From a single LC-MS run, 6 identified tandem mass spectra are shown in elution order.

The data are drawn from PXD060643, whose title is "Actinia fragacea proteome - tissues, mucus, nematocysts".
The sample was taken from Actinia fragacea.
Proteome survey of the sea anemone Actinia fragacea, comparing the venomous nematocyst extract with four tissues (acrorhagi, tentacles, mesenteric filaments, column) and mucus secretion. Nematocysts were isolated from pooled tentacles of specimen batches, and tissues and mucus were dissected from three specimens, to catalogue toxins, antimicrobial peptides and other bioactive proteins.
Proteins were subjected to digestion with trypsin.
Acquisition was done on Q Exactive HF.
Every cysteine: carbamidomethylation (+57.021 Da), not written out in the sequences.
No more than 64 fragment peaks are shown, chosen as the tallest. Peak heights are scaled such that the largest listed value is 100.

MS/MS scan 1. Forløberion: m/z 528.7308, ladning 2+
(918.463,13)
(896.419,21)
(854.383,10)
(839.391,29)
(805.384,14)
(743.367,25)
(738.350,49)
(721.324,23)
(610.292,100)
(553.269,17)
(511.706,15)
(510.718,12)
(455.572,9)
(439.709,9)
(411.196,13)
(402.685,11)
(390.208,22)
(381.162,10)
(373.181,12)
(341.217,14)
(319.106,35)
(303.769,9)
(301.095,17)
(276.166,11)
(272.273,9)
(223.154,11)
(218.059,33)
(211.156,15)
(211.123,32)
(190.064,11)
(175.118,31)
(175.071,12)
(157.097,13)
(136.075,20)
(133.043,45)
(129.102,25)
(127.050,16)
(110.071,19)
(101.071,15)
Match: CGTQNFSSR 99%
Elemental formula: C41H65N15O16S
Bonds covered: 5 of 8
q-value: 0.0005
Marked peaks: y1 175.118, y5 610.292, y6 738.350, y7 839.391, y8 896.419, b2 218.059, b3 319.106, y6-NH3 721.324, y7-H2O++ 411.196, y8-H2O++ 439.709, b3-H2O 301.095, a1 133.043, a2 190.064, int(SS) 175.071, immonium Q 101.071

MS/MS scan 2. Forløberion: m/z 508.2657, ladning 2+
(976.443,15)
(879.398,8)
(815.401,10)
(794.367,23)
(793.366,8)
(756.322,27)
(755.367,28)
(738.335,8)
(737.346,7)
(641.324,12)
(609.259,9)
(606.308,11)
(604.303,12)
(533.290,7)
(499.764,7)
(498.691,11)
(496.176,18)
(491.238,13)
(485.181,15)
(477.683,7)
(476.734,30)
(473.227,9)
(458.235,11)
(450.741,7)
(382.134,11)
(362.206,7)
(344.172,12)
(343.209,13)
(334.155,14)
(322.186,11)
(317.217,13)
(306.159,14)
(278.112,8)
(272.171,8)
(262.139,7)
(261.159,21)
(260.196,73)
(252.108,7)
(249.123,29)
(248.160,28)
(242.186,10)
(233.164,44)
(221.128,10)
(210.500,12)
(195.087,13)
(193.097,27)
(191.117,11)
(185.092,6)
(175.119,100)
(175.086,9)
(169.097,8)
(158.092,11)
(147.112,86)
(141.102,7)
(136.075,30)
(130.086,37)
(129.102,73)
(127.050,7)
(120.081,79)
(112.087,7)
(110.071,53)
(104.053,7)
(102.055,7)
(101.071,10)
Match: FLNHEDIK 98%
Elemental formula: C46H70N12O14
Bonds covered: 4 of 7
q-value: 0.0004
Marked peaks: y1 147.112, y2 260.196, y5 641.324, y6 755.367, b2 261.159, b6 756.322, y1-H2O 129.102, y1-NH3 130.086, y2-H2O 242.186, a2 233.164, int(HED) 382.134, int(NHED) 496.176, immonium E 102.055, immonium H 110.071, immonium F 120.081

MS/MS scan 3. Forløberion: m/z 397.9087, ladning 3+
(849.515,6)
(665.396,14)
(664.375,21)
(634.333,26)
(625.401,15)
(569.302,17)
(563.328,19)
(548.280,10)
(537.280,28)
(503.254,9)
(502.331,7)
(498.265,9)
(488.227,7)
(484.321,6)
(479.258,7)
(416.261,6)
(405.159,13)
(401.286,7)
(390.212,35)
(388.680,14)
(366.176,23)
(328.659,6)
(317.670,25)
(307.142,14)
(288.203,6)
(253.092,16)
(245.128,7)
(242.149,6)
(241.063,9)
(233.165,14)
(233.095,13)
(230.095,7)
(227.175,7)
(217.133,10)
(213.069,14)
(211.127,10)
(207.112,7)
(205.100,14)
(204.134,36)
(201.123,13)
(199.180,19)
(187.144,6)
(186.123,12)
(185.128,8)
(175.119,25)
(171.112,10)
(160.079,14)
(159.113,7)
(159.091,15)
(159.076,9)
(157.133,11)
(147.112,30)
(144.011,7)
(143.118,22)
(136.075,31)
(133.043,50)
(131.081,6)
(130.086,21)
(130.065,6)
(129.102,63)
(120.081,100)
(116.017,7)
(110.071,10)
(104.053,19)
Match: TGIAALYINKK 90%
Elemental formula: C55H94N14O15
Bonds covered: 5 of 10
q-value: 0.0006
Marked peaks: y1 147.112, y4 502.331, y5 665.396, y7 849.515, b2 159.076, y1-H2O 129.102, y1-NH3 130.086, y4-H2O 484.321, a2 131.081, immonium Y 136.075

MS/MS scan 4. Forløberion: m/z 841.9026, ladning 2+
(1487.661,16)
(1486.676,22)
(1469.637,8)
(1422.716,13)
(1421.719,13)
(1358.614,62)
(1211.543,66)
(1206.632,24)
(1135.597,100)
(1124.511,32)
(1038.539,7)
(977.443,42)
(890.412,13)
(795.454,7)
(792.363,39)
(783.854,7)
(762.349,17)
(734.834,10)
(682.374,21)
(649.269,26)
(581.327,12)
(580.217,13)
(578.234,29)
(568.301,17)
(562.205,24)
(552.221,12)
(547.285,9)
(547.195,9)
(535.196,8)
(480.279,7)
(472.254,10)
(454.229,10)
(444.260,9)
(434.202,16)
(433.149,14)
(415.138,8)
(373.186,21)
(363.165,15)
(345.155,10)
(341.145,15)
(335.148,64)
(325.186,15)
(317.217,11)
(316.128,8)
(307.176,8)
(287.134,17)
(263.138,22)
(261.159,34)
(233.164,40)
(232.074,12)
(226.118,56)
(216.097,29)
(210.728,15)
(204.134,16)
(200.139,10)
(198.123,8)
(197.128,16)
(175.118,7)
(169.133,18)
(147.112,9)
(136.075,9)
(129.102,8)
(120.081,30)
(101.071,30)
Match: VPQFSFSQLAGADCR 99%
Elemental formula: C73H111N21O23S
Bonds covered: 12 of 14
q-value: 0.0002
Marked peaks: y1 175.118, y2 335.148, y5 578.234, y6 649.269, y7 762.349, y8 890.412, y9 977.443, y10 1124.511, y11 1211.543, y12 1358.614, y13 1486.676, y14++ 792.363, b2 197.128, b3 325.186, b4 472.254, y3-NH3 433.149, y13-NH3 1469.637, y13-H2O++ 734.834, y14-NH3++ 783.854, b3-H2O 307.176, a2 169.133, a4 444.260, int(PQ-CO) 198.123, int(SQ) 216.097, int(PQ) 226.118, int(QFS-H2O) 345.155, int(QFS) 363.165, int(PQF) 373.186, immonium Q 101.071, immonium F 120.081
Likely interfering peptide: IFSQAPQDITTYLGK, charge 2, m/z 841.44; its peaks: y1 147.112, y2 204.134, b2 261.159, y3 317.217, y4 480.279, b5 547.285, y5 581.327, y6 682.374, y7 795.454, y9 1038.539, y10 1135.597, y11 1206.632, y13 1421.719

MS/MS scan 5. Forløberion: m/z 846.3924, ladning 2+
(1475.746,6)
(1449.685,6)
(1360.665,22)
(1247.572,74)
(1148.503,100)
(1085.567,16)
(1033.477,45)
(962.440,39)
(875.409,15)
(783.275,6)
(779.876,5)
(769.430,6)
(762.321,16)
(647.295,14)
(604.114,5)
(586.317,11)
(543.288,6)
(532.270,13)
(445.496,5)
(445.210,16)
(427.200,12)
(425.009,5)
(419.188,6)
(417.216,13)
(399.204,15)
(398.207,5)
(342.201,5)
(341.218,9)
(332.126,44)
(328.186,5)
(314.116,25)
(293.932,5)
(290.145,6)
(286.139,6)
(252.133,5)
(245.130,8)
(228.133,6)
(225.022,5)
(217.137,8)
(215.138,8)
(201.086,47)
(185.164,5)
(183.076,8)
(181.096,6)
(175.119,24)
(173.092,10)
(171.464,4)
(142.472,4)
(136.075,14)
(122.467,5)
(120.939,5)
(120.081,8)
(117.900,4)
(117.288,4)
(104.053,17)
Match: EAMLVDASLDDIEDR 99%
Elemental formula: C69H114N18O29S
Bonds covered: 13 of 14
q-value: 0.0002
Marked peaks: y1 175.119, y2 290.145, y3 419.188, y4 532.270, y5 647.295, y6 762.321, y7 875.409, y8 962.440, y9 1033.477, y10 1148.503, y11 1247.572, y12 1360.665, b2 201.086, b3 332.126, b4 445.210, b2-H2O 183.076, b3-H2O 314.116, b4-H2O 427.200, a2 173.092, a4 417.216, int(ML-CO) 217.137, int(ML) 245.130, int(VDA) 286.139, int(LVD) 328.186, immonium M 104.053

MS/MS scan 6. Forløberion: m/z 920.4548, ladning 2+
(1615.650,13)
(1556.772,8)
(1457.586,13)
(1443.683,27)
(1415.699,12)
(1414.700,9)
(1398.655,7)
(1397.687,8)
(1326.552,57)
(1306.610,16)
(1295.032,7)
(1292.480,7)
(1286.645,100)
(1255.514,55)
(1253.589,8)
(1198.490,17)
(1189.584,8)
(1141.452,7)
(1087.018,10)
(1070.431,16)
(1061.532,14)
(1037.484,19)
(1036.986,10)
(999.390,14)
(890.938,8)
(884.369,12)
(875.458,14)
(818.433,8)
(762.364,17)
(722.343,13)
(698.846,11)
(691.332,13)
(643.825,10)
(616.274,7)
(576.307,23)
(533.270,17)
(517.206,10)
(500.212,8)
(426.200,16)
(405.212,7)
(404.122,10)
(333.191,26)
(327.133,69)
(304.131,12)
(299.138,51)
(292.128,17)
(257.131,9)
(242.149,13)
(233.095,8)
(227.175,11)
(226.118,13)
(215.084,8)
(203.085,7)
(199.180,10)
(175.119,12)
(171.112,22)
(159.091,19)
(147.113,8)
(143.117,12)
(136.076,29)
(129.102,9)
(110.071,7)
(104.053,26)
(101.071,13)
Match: YYVQPQWIADSINSR 99%
Elemental formula: C84H122N22O25
Bonds covered: 10 of 14
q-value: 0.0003
Marked peaks: y1 175.119, y5 576.307, y6 691.332, y7 762.364, y8 875.458, y9 1061.532, y10 1189.584, y11 1286.645, y11++ 643.825, y12 1414.700, b2 327.133, b3 426.200, y12-H2O++ 698.846, a2 299.138, immonium Q 101.071, immonium Y 136.076, immonium W 159.091, y12 iso1 1415.699